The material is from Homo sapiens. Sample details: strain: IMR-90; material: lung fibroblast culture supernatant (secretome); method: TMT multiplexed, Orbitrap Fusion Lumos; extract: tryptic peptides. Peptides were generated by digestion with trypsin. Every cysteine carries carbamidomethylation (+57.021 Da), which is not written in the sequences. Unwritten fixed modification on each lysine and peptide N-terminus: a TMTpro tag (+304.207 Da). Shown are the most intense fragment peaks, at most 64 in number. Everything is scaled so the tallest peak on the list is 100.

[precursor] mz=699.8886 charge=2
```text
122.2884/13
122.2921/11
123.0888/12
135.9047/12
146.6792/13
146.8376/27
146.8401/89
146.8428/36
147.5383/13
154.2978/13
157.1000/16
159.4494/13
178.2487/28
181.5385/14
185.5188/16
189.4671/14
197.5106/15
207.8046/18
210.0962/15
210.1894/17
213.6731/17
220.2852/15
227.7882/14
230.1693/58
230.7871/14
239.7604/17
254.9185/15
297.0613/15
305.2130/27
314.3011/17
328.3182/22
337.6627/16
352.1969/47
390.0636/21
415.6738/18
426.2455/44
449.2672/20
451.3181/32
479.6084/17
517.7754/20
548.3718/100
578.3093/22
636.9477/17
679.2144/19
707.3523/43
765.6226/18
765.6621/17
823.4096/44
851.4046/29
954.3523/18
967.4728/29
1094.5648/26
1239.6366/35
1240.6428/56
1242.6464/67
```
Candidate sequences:
#1 GSEEGSPK [very likely]
Elemental formula: C47[13C]14H101N11[15N]4O21; Calculated mass: 1397.7648 Da; Explained intensity: 22%; Cleavages seen: 5 of 7; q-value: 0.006; Precursor neutral mass: 1397.763 Da
Peaks accounted for: 305.2130 is intact tag, 449.2672 is b2, 451.3181 is y1, 548.3718 is y2, 578.3093 is b3, 707.3523 is b4, 823.4096 is a6, 851.4046 is b6